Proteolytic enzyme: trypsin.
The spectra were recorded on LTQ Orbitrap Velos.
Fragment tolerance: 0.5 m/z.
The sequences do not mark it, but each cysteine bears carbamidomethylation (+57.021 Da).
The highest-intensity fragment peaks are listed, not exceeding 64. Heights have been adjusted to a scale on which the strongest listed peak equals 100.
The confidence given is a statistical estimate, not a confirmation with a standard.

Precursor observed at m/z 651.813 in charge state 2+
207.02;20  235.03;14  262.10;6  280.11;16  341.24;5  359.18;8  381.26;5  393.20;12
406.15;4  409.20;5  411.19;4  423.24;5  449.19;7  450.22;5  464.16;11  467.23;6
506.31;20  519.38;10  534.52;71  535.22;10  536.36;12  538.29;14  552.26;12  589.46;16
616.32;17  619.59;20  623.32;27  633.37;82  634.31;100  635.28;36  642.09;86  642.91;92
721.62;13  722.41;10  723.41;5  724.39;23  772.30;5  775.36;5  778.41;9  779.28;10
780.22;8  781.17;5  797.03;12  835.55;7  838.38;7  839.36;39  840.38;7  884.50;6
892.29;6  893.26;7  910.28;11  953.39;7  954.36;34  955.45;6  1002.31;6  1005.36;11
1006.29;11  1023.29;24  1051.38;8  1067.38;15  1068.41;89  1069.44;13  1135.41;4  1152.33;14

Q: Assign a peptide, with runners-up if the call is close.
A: SFNDDAM[Oxidation]LIEK[Label:2H(4)] [confident, 99%]

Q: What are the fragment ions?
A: 642.91 = prec-H2O²⁺; 1068.41 = y9; 534.52 = y9²⁺; 839.36 = y7; 954.36 = y8; 1023.29 = b9; 724.39 = y6; 207.02 = a2; 506.31 = y4; 280.11 = y2; 235.03 = b2; 1152.33 = b10; 1069.44 = y9 iso1; 393.20 = y3; 1005.36 = b9-H2O; 910.28 = b8; 464.16 = b4; 779.28 = b7-H2O; 1051.38 = y9-NH3; 840.38 = y7 iso1; 893.26 = b8-NH3; 262.10 = y2-H2O; 892.29 = b8-H2O; 955.45 = y8 iso1; 411.19 = y7-H2O²⁺; 1135.41 = b10-NH3

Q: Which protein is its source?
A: Methylcrotonoyl-CoA carboxylase subunit alpha, mitochondrial (MCCC1, Q96RQ3), residues 238 to 248.

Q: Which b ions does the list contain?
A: b2, b4, b8, b9 and b10.